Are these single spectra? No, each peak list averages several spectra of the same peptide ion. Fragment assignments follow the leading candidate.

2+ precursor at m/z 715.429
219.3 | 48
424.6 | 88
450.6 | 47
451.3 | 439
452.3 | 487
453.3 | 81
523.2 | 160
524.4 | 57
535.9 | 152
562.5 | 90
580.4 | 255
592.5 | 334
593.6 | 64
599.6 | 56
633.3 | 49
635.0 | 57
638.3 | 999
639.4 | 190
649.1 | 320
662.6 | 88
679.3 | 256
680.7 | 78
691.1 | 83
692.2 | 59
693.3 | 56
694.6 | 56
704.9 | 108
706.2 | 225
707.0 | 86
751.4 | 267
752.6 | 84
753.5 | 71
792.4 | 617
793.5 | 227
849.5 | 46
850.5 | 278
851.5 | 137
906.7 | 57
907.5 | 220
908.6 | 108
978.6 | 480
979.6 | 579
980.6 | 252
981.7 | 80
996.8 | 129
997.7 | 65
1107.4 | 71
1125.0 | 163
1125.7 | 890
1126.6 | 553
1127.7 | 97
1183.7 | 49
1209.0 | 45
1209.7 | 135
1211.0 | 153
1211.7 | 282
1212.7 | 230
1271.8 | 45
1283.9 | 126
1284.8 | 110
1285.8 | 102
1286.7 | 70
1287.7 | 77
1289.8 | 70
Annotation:
451.3: y1
580.4: y2
679.3: y3
792.4: y4
907.5: y5
978.6: y6
452.3: b1
523.2: b2
638.3: b3
751.4: b4
850.5: b5
979.6: b6
453.3: b1 iso1
639.4: b3 iso1
752.6: b4 iso1
793.5: y4 iso1
851.5: b5 iso1
908.6: y5 iso1
980.6: b6 iso1
Peptide call: [+304.2054]-FADLVEK[+304.2054] (very strong)
Calculated monoisotopic mass: 1428.8438 Da | Backbone bonds with an ion: 6 of 6 | From protein: Aldehyde dehydrogenase family 2 member B4, mitochondrial (ALDH2B4, Q9SU63)

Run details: Biological source: Arabidopsis thaliana. The fragments were produced by CID. Fragment masses are of low resolution, good to about 0.5 m/z.